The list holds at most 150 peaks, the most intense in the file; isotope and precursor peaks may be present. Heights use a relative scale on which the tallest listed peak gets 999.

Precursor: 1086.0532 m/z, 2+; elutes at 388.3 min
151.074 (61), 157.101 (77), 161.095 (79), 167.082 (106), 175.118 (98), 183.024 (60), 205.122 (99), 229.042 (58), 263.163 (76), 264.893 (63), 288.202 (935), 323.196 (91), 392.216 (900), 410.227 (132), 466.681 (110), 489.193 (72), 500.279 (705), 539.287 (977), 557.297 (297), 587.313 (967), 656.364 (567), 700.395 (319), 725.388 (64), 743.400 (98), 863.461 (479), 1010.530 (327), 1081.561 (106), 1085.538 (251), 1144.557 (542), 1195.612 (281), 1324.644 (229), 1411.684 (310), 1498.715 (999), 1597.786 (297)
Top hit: LLP[Oxidation]SFVSSENAFYLSPDIR [70%]
Observed mass: 2170.092 Da
Interpreted peaks: 175.118 y1; 288.202 y2; 500.279 y4; 587.313 y5; 700.395 y6; 863.461 y7; 1010.530 y8; 1081.561 y9; 1144.557 b11-NH3; 1195.612 y10; 1324.644 y11; 1411.684 y12; 1498.715 y13; 1597.786 y14

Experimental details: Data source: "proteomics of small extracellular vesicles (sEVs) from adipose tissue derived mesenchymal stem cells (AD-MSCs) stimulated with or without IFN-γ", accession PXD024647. The sample comes from Homo sapiens. Passage 4 cells conditioned serum-free 48 h; supernatant cleared, 0.22 µm filtered, ultracentrifuged at 210,000 g and PBS-washed; DTT/iodoacetamide, trypsin digestion; nanoLC (L-column2 ODS, 50 cm) on Q Exactive Plus, Mascot and Scaffold spectral counting. Recorded for this sample: strain: adipose tissue-derived mesenchymal stem cells (passage 4); material: small extracellular vesicles from culture supernatant; treatment: interferon gamma pre-conditioning; medium: serum-free advanced DMEM with GlutaMAX; time: 48 h conditioning; extract: ultracentrifugation-enriched small extracellular vesicles, tryptic digest. Proteolytic enzyme: trypsin.